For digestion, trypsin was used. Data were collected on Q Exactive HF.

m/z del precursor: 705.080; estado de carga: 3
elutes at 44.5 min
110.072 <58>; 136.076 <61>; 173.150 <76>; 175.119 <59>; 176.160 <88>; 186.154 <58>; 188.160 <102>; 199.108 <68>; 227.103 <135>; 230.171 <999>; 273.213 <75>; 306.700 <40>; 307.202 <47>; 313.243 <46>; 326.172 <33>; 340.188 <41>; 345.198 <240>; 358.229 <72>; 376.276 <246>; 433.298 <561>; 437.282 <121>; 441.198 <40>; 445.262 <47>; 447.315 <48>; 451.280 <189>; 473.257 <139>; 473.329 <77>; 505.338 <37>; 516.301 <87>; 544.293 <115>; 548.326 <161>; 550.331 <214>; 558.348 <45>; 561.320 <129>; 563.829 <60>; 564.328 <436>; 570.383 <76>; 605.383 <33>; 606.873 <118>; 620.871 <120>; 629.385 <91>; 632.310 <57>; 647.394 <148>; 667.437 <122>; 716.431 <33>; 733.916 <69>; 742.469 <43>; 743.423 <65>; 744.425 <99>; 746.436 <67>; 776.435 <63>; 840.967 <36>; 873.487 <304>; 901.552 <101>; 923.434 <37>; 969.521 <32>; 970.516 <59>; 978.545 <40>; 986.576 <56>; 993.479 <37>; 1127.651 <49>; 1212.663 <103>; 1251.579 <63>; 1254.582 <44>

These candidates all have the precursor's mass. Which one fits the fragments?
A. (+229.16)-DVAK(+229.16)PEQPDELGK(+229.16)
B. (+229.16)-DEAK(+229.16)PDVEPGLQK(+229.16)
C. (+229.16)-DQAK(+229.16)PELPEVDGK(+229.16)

C
Matched b and y ion counts: 4 for A, 2 for B and 18 for C.

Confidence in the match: secure
Interpreted peaks:
mz,ion
230.171,whole tag
433.298,y2
564.328,b6 2+
873.487,y6
376.276,y1
345.198,b1
451.280,b4 2+
548.326,y3
647.394,y4
473.257,b2
227.103,int. PE
620.871,b7 2+
544.293,b3
1212.663,y9
901.552,b4
629.385,y4-H2O
516.301,a3
733.916,b9 2+
199.108,int. PE-CO
776.435,y5
986.576,y7
1127.651,b6
445.262,a2
340.188,int. PEL
441.198,int. PEVD
840.967,b11 2+
326.172,int. PEV